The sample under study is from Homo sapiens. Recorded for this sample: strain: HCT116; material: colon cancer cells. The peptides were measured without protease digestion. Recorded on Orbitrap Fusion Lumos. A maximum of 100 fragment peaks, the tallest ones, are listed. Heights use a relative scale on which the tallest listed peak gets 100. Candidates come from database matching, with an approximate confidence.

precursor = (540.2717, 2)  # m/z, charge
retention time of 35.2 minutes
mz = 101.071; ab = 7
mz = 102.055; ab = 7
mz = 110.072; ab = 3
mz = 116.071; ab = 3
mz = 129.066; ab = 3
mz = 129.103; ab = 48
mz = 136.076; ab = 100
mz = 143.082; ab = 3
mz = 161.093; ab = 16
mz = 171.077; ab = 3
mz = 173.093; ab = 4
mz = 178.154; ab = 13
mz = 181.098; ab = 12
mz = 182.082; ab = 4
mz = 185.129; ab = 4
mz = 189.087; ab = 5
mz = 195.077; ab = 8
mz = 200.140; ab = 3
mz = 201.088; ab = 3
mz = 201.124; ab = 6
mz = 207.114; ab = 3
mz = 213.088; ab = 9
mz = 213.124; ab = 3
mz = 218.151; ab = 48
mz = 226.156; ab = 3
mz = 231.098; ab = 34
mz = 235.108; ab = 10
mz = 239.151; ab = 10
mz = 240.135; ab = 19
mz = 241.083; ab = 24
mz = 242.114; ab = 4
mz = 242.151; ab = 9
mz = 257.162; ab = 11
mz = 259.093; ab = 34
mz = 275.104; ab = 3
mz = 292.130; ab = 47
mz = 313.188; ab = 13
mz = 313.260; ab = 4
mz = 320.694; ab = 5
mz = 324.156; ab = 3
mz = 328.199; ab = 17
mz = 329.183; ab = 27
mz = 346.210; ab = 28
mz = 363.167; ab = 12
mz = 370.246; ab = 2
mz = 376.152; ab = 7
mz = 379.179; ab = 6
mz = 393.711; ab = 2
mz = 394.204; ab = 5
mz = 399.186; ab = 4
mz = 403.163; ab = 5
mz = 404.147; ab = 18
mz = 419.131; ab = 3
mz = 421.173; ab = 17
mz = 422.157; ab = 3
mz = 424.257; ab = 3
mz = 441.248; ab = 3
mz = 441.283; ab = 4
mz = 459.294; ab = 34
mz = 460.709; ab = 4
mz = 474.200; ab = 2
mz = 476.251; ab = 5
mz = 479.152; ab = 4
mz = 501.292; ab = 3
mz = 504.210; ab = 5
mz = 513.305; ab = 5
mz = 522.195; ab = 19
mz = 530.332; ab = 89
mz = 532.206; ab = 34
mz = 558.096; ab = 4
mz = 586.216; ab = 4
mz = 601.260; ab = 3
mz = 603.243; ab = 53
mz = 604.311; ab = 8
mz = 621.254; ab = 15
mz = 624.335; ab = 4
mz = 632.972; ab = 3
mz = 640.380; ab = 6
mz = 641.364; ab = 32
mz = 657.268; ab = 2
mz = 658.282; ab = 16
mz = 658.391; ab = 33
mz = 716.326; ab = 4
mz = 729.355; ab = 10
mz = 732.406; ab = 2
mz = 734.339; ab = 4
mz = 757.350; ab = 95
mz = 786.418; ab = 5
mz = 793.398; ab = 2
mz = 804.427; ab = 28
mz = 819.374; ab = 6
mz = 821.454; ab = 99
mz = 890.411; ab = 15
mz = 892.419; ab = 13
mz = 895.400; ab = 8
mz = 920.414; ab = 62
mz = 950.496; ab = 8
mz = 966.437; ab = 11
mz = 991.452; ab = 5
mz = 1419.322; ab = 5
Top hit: EEYQAIQKA, probability 99%
Mods: none
Calculated mass: 1078.5295 Da
Mass error: -0.6 ppm
Cleavages seen: 7 of 8
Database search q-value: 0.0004
Protein: DNA repair protein RAD52 homolog (RAD52, P43351)
Protein's organism: Homo sapiens
Precursor neutral mass: 1078.529 Da
Residues whose order the peaks leave open: K8-A9
Peak assignments:
218.151: y2
346.210: y3
459.294: y4
530.332: y5
658.391: y6
821.454: y7
950.496: y8
259.093: b2
422.157: b3
621.254: b5
734.339: b6
200.140: y2-H2O
201.124: y2-NH3
328.199: y3-H2O
329.183: y3-NH3
441.283: y4-H2O
513.305: y5-NH3
641.364: y6-NH3
804.427: y7-NH3
241.083: b2-H2O
404.147: b3-H2O
532.206: b4-H2O
603.243: b5-H2O
716.326: b6-H2O
102.055: a1
231.098: a2
185.129: internal-AI
242.151: internal-IQ
257.162: internal-QK
292.130: internal-YQ
313.188: internal-QAI
363.167: internal-YQA
370.246: internal-IQK
403.163: internal-EYQ-H2O
421.173: internal-EYQ
441.248: internal-QAIQ
476.251: internal-YQAI
101.071: Q immonium
136.076: Y immonium